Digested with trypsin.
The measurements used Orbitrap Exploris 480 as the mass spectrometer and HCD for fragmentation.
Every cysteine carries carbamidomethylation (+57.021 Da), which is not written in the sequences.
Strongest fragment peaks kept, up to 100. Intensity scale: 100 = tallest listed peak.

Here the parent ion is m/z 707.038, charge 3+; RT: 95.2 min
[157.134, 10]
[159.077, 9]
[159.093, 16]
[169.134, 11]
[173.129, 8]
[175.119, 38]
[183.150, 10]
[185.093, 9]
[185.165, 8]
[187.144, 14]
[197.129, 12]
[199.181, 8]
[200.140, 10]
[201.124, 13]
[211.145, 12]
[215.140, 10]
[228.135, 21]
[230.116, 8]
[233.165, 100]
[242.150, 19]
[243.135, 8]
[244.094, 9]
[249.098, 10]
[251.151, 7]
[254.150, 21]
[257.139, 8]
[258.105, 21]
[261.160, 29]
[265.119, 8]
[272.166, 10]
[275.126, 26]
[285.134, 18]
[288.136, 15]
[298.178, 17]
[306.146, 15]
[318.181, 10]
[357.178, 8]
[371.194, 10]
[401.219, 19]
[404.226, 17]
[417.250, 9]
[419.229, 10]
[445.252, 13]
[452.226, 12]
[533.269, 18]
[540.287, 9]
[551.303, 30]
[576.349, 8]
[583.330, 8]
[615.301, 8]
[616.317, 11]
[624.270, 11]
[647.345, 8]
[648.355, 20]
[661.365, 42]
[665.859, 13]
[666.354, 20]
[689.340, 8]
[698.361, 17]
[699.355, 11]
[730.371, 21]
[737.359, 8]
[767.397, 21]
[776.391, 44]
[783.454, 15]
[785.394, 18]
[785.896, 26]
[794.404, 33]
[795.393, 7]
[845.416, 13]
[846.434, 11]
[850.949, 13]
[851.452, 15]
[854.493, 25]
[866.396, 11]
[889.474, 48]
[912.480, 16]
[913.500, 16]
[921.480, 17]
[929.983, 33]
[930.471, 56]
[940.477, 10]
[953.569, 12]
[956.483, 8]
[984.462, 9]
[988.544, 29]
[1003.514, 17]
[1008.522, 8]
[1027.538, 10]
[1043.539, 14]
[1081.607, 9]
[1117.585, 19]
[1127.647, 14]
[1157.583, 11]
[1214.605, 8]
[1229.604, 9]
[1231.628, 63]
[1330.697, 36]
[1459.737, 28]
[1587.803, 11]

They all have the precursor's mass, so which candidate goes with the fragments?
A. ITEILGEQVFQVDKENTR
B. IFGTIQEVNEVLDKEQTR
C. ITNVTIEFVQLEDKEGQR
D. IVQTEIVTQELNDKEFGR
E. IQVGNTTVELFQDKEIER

B, peptide IFGTIQEVNEVLDKEQTR. Totals of matched b and y ions: 4 for A, 22 for B, 4 for C, 3 for D and 5 for E.

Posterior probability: 0.99
Fragment ions: a2 233.17 | y10 1231.63 | y7 889.47 | y6 776.39 | y5 661.37 | y1 175.12 | y11 1330.70 | y16²⁺ 929.98 | y13²⁺ 794.40 | y8 988.54 | b2 261.16 | y12 1459.74 | y13-NH3²⁺ 785.90 | y12²⁺ 730.37 | y9 1117.59 | b4-H2O 401.22 | int IQ 242.15 | y4 533.27 | y13-H2O²⁺ 785.39 | y17²⁺ 1003.51 | y3 404.23 | int FGT 306.15 | y14²⁺+i 851.45 | int FGT-H2O 288.14 | int TI-CO 187.14 | y14²⁺ 850.95 | y11²⁺ 665.86 | int TI-H2O 197.13 | y10²⁺ 616.32 | y13 1587.80 | b3 318.18 | int IQE 371.19 | b4 419.23 | int TI 215.14 | int NE 244.09 | int GT 159.08 | y10-NH3 1214.61 | int QEV 357.18 | int QT 230.12